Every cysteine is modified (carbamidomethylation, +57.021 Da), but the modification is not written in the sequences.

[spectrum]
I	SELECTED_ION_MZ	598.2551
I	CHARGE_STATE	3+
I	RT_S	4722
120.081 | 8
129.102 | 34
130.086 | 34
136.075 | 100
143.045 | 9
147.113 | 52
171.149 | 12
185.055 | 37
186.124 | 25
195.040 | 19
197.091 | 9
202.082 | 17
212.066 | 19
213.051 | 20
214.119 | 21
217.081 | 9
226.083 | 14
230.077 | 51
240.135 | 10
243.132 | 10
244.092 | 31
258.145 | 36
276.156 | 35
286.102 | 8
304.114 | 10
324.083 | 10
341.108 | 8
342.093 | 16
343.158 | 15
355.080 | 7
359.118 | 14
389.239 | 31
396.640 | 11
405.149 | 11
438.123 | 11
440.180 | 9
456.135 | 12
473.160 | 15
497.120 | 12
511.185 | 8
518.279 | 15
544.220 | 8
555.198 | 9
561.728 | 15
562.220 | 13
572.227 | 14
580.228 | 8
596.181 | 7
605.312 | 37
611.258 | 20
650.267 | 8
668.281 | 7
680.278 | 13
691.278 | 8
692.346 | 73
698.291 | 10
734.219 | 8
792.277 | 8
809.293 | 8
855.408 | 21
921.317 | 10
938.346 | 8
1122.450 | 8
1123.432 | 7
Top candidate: DNENVVNEYSSELEK + an aluminium ion in place of three protons (+23.958 Da) (site open) (confidence 90%)
Protein's organism: Homo sapiens; Neutral mass: 1791.743 Da
Assignments:
129.102,y1-H2O+
130.086,y1-NH3+
136.075,imm(Y)
147.113,y1+
186.124,int(NV-CO)
202.082,a2+
212.066,b2-H2O+
213.051,b2-NH3+
214.119,int(NV)
217.081,int(SE)
226.083,int(NE-H2O)
230.077,b2+
243.132,int(EL)
244.092,int(NE)
258.145,y2-H2O+
276.156,y2+
286.102,int(SSE-H2O)
304.114,int(SSE)
341.108,b3-H2O+
342.093,b3-NH3+
343.158,int(ENV)
359.118,b3+
389.239,y3+
456.135,b4-NH3+
473.160,b4+
518.279,y4+
555.198,b5-NH3+
561.728,y9++
572.227,b5+
605.312,y5+
611.258,y10++
692.346,y6+
855.408,y7+
921.317,b8-NH3+
938.346,b8+
1122.450,y9+

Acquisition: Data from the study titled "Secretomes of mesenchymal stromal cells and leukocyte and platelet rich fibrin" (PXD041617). This one is from Homo sapiens. Recorded for this sample: material: L-PRF conditioned medium; extract: conditioned medium, 3 kDa ultrafiltration. Enzyme: trypsin. Which instrument and fragmentation? LTQ Orbitrap Elite and HCD.